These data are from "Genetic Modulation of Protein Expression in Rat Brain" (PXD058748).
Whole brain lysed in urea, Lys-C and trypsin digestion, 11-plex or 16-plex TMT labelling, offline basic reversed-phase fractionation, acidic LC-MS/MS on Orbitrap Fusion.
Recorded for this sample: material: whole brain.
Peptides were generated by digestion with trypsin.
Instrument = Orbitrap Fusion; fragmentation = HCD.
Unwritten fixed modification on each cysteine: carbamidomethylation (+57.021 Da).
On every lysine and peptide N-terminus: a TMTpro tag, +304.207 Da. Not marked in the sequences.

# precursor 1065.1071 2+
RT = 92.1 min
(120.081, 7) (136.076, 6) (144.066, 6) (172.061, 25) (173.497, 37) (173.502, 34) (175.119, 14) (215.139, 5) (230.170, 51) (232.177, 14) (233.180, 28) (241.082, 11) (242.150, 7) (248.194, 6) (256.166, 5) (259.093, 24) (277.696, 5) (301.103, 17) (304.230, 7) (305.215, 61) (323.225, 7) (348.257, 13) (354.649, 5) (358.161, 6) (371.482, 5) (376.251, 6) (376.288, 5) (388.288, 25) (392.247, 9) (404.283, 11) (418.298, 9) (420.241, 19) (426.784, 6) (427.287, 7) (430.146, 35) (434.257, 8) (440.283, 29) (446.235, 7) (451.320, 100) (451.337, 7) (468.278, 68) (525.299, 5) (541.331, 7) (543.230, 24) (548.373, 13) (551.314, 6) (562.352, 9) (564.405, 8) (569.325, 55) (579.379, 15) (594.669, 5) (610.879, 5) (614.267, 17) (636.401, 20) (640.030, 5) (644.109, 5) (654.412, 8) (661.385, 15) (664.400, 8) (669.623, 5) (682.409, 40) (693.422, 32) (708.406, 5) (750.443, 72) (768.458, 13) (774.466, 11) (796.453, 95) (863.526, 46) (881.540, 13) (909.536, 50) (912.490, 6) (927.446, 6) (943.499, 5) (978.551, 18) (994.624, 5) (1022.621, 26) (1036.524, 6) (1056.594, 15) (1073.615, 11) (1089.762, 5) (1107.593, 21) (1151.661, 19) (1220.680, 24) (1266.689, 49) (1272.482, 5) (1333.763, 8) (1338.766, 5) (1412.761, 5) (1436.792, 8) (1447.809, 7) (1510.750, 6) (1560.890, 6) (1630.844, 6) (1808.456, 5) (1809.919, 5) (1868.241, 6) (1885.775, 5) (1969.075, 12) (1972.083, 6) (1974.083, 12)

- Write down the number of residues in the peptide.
  The peptide is 14 residues long.

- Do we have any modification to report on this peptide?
  No modification to report.

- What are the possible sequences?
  {"YTLNILEDIGGGQK": "99%"}

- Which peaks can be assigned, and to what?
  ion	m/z
Imm-Y	136.08
internal TL	215.14
tag ion	305.22
internal LED	358.16
a1	440.28
y1	451.32
b1	468.28
a2	541.33
b2-H2O	551.31
y2-NH3	562.35
b2	569.33
y2	579.38
y3	636.40
a3	654.41
b3-H2O	664.40
b3	682.41
y4	693.42
y5	750.44
a4	768.46
b4	796.45
y6	863.53
a5	881.54
b5	909.54
y7	978.55
a6	994.62
b6	1022.62
prec-NH3^2	1056.59
y8	1107.59
b7	1151.66
y9	1220.68
b8	1266.69
y10	1333.76
b10	1436.79
y11	1447.81
y12	1560.89

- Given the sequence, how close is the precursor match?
  The m/z should be 1065.1085 in theory, so the error is -1.3 ppm.

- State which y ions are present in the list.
  y1, y2, y3, y4, y5, y6, y7, y8, y9, y10, y11 and y12.